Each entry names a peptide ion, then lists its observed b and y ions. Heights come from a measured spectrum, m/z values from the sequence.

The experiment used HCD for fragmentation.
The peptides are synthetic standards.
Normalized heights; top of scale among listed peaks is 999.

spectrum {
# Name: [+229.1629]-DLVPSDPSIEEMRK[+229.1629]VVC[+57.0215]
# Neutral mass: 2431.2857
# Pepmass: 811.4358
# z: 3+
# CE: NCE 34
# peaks
179.05 [60](y1+) 345.20 [200](b1+) 458.28 [270](b2+) 511.30 [90](y6++) 557.35 [420](b3+) 575.82 [50](y7++)
696.88 [20](y9++) 734.44 [30](y4+) 740.40 [10](y10++) 741.43 [20](b5+) 788.92 [999](y11++) 856.46 [370](b6+)
938.48 [180](y14++) 988.01 [30](y15++) 1040.55 [20](b8+) 1044.56 [20](y16++) 1279.67 [10](y8+) 1576.84 [20](y11+)
1875.95 [10](y14+)
}

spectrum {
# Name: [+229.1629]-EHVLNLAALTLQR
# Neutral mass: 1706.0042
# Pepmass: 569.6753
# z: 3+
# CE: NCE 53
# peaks
175.12 [150](y1+) 248.64 [140](b2++) 298.17 [50](b3++) 303.18 [30](y2+) 354.72 [20](b4++) 359.21 [749](b1+)
411.74 [20](b5++) 416.26 [30](y3+) 468.28 [350](b6++) 496.27 [999](b2+) 517.31 [40](y4+) 595.34 [170](b3+)
630.39 [20](y5+) 701.43 [30](y6+) 708.42 [30](b4+) 772.47 [30](y7+) 822.47 [20](b5+)
}

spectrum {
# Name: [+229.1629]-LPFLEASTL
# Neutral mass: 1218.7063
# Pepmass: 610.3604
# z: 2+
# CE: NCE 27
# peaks
132.10 [72](y1+) 233.15 [767](y2+) 320.18 [116](y3+) 343.25 [203](b1+) 391.22 [43](y4+) 520.26 [14](y5+)
587.38 [536](b3+) 700.46 [985](b4+) 829.50 [999](b5+) 877.47 [14](y8+) 900.54 [999](b6+) 987.57 [550](b7+)
1088.62 [43](b8+)
}

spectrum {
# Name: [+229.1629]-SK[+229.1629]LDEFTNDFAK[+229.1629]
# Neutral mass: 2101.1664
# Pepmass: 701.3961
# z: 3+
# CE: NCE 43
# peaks
317.20 [90](b1+) 337.73 [80](b2++) 376.28 [400](y1+) 394.28 [50](b3++) 447.31 [350](y2+) 451.79 [999](b4++)
516.31 [300](b5++) 589.84 [80](b6++) 594.38 [290](y3+) 640.37 [30](b7++) 697.39 [40](b8++) 709.41 [80](y4+)
754.90 [150](b9++) 787.54 [20](b3+) 823.45 [70](y5+) 902.57 [100](b4+) 924.50 [50](y6+) 1031.61 [40](b5+)
1071.57 [20](y7+) 1178.68 [10](b6+) 1200.61 [20](y8+) 1508.80 [10](b9+)
}

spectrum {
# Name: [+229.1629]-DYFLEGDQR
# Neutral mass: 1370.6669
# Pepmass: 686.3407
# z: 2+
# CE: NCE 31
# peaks
175.12 [60](y1+) 303.18 [999](y2+) 345.20 [110](b1+) 475.23 [80](y4+) 508.26 [60](b2+) 604.27 [20](y5+)
655.33 [120](b3+) 717.35 [20](y6+) 768.41 [110](b4+) 864.42 [30](y7+) 897.46 [150](b5+) 954.48 [30](b6+)
1027.48 [90](y8+) 1069.50 [709](b7+) 1197.56 [30](b8+)
}

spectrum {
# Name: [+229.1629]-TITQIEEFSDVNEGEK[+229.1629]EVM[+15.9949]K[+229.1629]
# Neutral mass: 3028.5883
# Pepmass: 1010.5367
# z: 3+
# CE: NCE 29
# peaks
331.22 [823](b1+) 376.28 [823](y1+) 444.30 [764](b2+) 523.31 [176](y2+) 545.35 [646](b3+) 554.84 [235](y5++)
619.36 [118](y6++) 622.38 [235](y3+) 647.88 [470](y7++) 673.41 [999](b4+) 712.40 [59](y8++) 751.42 [118](y4+)
769.42 [235](y9++) 786.49 [999](b5+) 818.95 [764](y10++) 876.47 [176](y11++) 915.53 [764](b6+) 919.98 [176](y12++)
993.52 [294](y13++) 1044.58 [764](b7+) 1058.04 [176](y14++) 1122.56 [411](y15++) 1140.09 [294](b16++) 1179.10 [235](y16++)
1191.65 [411](b8+) 1204.62 [588](b17++) 1254.15 [353](b18++) 1278.68 [118](b9+) 1293.65 [294](y18++) 1327.67 [118](b19++)
1350.20 [118](y19++) 1393.70 [999](b10+) 1492.77 [235](b11+) 1606.82 [118](b12+) 1735.86 [235](b13+) 1921.92 [176](b15+)
}

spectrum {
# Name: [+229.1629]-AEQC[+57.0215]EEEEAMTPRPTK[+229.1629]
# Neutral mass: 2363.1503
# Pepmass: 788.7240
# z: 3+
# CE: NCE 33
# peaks
287.69 [70](y3++) 301.21 [420](b1+) 376.28 [180](y1+) 414.27 [330](y5++) 430.25 [490](b2+) 464.79 [110](y6++)
477.32 [50](y2+) 530.31 [150](y7++) 558.31 [280](b3+) 565.83 [999](y8++) 574.38 [749](y3+) 630.35 [400](y9++)
694.87 [260](y10++) 718.34 [170](b4+) 759.40 [260](y11++) 823.92 [100](y12++) 827.53 [150](y5+) 847.38 [270](b5+)
895.90 [130](b13++) 903.93 [160](y13++) 928.58 [60](y6+) 967.96 [170](y14++) 976.42 [200](b6+) 994.95 [20](b15++)
1032.48 [160](y15++) 1059.62 [50](y7+) 1130.66 [60](y8+) 1234.51 [220](b8+) 1259.70 [30](y9+) 1305.55 [130](b9+)
1388.74 [20](y10+) 1436.59 [50](b10+) 1517.78 [30](y11+) 1537.63 [40](b11+) 1806.86 [10](y13+)
}

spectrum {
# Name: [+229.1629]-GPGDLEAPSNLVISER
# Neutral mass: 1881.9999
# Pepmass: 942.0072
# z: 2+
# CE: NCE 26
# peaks
175.12 [220](y1+) 287.19 [200](b1+) 304.16 [20](y2+) 391.19 [70](y3+) 441.27 [30](b3+) 504.28 [60](y4+)
556.29 [999](b4+) 603.35 [30](y5+) 669.38 [80](b5+) 716.43 [20](y6+) 798.42 [250](b6+) 798.92 [90](y15++)
830.47 [10](y7+) 869.46 [250](b7+) 917.51 [10](y8+) 1014.56 [170](y9+) 1085.59 [150](y10+) 1214.64 [50](y11+)
1280.67 [20](b11+) 1327.72 [340](y12+) 1379.74 [40](b12+) 1492.82 [30](b13+) 1596.82 [50](y15+) 1708.90 [40](b15+)
}

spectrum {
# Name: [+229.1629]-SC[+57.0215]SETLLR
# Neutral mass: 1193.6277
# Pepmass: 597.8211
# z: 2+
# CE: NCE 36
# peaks
175.12 [999](y1+) 288.20 [80](y2+) 317.20 [130](b1+) 401.29 [50](y3+) 477.23 [100](b2+) 502.33 [320](y4+)
564.26 [120](b3+) 631.38 [40](y5+) 693.31 [480](b4+) 718.41 [110](y6+) 794.36 [839](b5+) 878.44 [180](y7+)
907.44 [729](b6+) 1020.52 [310](b7+)
}

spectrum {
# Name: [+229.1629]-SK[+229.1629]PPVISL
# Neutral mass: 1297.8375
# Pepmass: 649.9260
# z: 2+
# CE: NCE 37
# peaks
132.10 [10](y1+) 219.13 [70](y2+) 317.20 [50](b1+) 434.79 [30](b4++) 484.32 [999](b5++) 528.34 [40](y5+)
540.86 [470](b6++) 584.38 [200](b7++) 625.39 [230](y6+) 674.46 [140](b2+) 967.63 [50](b5+) 982.65 [20](y7+)
1080.72 [10](b6+)
}

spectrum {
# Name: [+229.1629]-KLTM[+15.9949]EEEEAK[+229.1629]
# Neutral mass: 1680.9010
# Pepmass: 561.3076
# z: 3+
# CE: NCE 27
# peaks
376.28 [749](y1+) 424.74 [330](b5++) 447.31 [999](y2+) 471.35 [450](b2+) 489.26 [350](b6++) 553.78 [370](b7++)
555.76 [70](y7++) 572.40 [360](b3+) 576.36 [829](y3+) 618.30 [240](b8++) 653.82 [80](b9++) 705.40 [669](y4+)
719.43 [200](b4+) 834.44 [170](y5+) 848.47 [100](b5+) 963.48 [120](y6+) 977.52 [90](b6+)
}

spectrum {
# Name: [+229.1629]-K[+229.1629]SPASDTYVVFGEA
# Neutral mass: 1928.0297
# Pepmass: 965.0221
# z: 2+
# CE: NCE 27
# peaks
219.10 [10](y2+) 276.12 [20](y3+) 423.19 [60](y4+) 522.26 [30](y5+) 573.33 [50](b7++) 587.43 [30](b1+)
654.86 [300](b8++) 674.46 [20](b2+) 704.40 [749](b9++) 753.93 [999](b10++) 827.47 [300](b11++) 842.55 [10](b4+)
855.98 [180](b12++) 920.50 [260](b13++) 1044.61 [30](b6+) 1145.66 [10](b7+) 1308.72 [30](b8+) 1407.79 [70](b9+)
1506.86 [50](b10+)
}

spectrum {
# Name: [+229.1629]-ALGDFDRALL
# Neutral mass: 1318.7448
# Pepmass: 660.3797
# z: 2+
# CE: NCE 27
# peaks
132.10 [10](y1+) 245.19 [80](y2+) 301.21 [290](b1+) 414.29 [200](b2+) 471.31 [30](b3+) 472.32 [569](y4+)
502.77 [440](b7++) 538.29 [150](b8++) 586.34 [999](b4+) 587.35 [280](y5+) 594.83 [619](b9++) 734.42 [689](y6+)
848.44 [280](b6+) 849.45 [160](y7+) 906.47 [110](y8+) 1019.55 [90](y9+)
}

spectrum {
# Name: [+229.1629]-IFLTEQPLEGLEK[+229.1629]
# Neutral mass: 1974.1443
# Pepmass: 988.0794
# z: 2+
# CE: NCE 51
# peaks
343.25 [999](b1+) 376.28 [170](y1+) 490.32 [569](b2+) 505.32 [70](y2+) 603.41 [170](b3+) 618.40 [10](y3+)
675.42 [40](y4+) 704.45 [70](b4+) 804.47 [10](y5+) 833.50 [30](b5+) 961.56 [10](b6+)
}